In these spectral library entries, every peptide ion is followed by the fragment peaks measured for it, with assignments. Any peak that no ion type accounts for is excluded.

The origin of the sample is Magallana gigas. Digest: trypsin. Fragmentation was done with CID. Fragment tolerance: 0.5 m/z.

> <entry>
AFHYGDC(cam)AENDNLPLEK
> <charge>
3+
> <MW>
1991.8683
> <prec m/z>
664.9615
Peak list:
486.4,100.00 (y4+)
526.4,37.23 (b9++)
583.4,22.31 (b10++)
599.4,20.40 (y5+)
640.7,25.63 (b11++)
651.7,18.36 (y11++)
713.6,22.62 (y6+)
754.5,93.31 (b13++)
828.5,19.59 (y7+)
851.4,18.24 (b7+)
942.5,30.93 (y8+)
//
Conf.: high, 99%

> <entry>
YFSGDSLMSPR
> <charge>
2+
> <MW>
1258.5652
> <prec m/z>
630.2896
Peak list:
272.2,7.74 (y2+)
283.2,29.10 (a2+)
311.2,20.00 (b2+)
359.3,24.44 (y3+)
398.2,5.69 (b3+)
466.4,9.20 (y9-H2O++)
490.2,16.72 (y4+)
570.2,7.79 (b5+)
585.3,9.81 (y5-H2O+)
603.3,6.71 (y5+)
621.4,100.00 (p-H2O++)
657.3,3.67 (b6+)
690.3,9.99 (y6+)
752.3,5.18 (b7-H2O+)
770.4,8.39 (b7+)
805.3,5.80 (y7+)
862.4,13.44 (y8+)
863.5,4.57 (y8+ 13C)
883.4,7.43 (b8-H2O+)
901.4,13.64 (b8+)
902.3,4.82 (b8+ 13C)
949.4,78.61 (y9+)
950.4,37.77 (y9+ 13C)
988.5,4.34 (b9+)
//
Conf.: high, 99%

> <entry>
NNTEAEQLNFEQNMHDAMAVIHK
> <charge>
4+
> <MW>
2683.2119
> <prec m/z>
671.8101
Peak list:
567.4,13.06 (y5+)
637.0,42.08 (b11-H2O++)
659.4,59.78 (b6+)
698.2,14.11 (y6+ or y12++)
743.0,50.50 (y19+++)
753.5,9.61 (y13-H2O++)
762.6,32.99 (y13++)
769.2,10.82 (y7+ or b7-H2O+)
786.0,49.25 (y20+++)
819.7,100.00 (y21+++)
836.1,44.69 (y14++)
893.1,63.62 (y15++)
//
Conf.: high, 99%

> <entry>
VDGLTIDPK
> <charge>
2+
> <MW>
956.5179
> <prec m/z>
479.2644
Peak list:
187.1,3.94 (a2+)
215.1,11.01 (b2+)
226.2,4.76 (y2-H2O+)
244.2,44.95 (y2+ or a3+)
272.2,5.67 (b3+)
357.3,6.98 (a4+)
359.3,8.69 (y3+)
367.3,8.67 (b4-H2O+)
385.3,12.59 (b4+)
470.3,100.00 (p-H2O++)
472.4,14.77 (y4+)
555.5,3.94 (y5-H2O+)
556.4,9.19 (y5-NH3+)
573.3,56.88 (y5+)
574.4,13.82 (y5+ 13C)
581.3,5.28 (b6-H2O+)
696.4,14.29 (b7-H2O+)
714.4,54.74 (b7+)
715.4,11.16 (b7+ 13C)
743.5,39.04 (y7+)
744.5,12.21 (y7+ 13C)
858.5,6.93 (y8+)
//
Conf.: high, 99%